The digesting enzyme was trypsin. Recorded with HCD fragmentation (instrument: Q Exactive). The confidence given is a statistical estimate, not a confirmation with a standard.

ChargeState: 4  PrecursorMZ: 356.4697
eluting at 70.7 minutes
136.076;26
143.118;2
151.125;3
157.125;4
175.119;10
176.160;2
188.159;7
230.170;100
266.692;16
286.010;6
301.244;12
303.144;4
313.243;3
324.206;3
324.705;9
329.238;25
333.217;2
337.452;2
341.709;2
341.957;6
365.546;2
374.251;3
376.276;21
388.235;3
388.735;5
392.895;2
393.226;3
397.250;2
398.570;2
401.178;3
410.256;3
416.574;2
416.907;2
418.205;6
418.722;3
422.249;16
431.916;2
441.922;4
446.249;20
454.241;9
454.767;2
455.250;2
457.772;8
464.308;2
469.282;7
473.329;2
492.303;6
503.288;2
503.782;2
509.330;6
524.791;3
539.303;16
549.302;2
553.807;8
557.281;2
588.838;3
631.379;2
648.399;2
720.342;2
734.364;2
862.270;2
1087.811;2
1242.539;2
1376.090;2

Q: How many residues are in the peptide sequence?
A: 7 residues long.

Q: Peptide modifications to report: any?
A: Yes, the peptide carries a TMT 6/10/11-plex tag on the N-terminus and a TMT 6/10/11-plex tag on K7.

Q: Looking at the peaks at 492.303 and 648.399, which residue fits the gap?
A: Observed 156.096, residue mass 156.101, matched to arginine (R).

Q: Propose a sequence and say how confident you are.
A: [TMT6plex]-VYRQDRK[TMT6plex] (very high)

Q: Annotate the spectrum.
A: 136.076 (imm. Y); 230.170 (cleaved tag); 266.692 (y2++); 301.244 (a1); 324.206 (y3++); 324.705 (b3++); 329.238 (b1); 365.546 (y6+++); 376.276 (y1); 388.235 (y4++); 388.735 (b4++); 446.249 (b5++); 457.772 (y5-NH3++); 464.308 (a2); 492.303 (b2); 539.303 (y6-NH3++); 631.379 (b3-NH3); 648.399 (b3)